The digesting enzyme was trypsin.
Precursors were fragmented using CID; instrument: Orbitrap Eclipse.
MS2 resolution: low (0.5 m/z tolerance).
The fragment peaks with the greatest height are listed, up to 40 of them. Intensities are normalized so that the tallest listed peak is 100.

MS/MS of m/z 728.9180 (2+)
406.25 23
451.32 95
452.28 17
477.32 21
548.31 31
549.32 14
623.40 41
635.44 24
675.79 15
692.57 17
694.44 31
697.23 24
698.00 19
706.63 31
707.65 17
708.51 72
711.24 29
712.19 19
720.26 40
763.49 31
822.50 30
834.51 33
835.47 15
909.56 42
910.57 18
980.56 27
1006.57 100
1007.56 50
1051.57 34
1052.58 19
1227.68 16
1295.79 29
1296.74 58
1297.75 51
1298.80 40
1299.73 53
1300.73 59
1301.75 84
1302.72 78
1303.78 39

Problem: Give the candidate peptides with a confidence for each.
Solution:
  [TMTpro]-TAASGAAGDK[TMTpro] | confident

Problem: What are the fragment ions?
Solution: [(406.25, "b1"), (451.32, "y1"), (452.28, "y1 isotope"), (477.32, "b2"), (548.31, "b3"), (623.40, "y3"), (635.44, "b4"), (694.44, "y4"), (720.26, "prec-H2O^2"), (763.49, "b6"), (822.50, "y6"), (834.51, "b7"), (835.47, "b7 isotope"), (909.56, "y7"), (910.57, "y7 isotope"), (980.56, "y8"), (1006.57, "b9"), (1007.56, "b9 isotope"), (1051.57, "y9"), (1052.58, "y9 isotope")]

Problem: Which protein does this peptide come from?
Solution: Cytoskeleton-associated protein 5 (CKAP5, Q14008), residues 521 to 530.

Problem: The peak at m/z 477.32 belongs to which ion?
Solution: Identity of m/z 477.32: b2 - the first 2 residues (TA), charge 1+.

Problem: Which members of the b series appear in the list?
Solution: b1, b2, b3, b4, b6, b7 and b9.

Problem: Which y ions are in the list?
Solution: y1, y3, y4, y6, y7, y8 and y9.